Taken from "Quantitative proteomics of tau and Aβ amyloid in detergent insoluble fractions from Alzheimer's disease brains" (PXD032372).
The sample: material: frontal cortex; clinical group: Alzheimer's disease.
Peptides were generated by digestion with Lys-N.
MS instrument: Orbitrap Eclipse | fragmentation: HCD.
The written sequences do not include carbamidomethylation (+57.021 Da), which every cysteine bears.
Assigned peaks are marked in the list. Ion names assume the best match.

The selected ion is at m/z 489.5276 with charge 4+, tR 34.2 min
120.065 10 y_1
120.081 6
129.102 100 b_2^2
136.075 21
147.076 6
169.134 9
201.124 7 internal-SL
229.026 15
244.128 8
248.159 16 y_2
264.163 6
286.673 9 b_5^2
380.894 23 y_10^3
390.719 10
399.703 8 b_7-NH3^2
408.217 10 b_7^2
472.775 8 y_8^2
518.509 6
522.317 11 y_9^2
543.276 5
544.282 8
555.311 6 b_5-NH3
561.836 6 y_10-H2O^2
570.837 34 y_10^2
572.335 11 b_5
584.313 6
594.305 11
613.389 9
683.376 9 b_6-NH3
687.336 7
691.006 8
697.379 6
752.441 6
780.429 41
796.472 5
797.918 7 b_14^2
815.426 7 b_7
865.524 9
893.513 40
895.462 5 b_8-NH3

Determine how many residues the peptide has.
17 residues long.

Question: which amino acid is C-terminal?
That is threonine (T).

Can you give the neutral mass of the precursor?
Result 1954.081 Da; calc: (m/z − 1.00728) × 4.

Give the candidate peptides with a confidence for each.
KKSLDQDPVVRAQEIKT
Chance of being right: 99%

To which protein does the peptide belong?
Heat shock protein 105 kDa (HSPH1, Q92598), residues 771 to 787.

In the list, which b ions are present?
b2, b5, b7 and b14.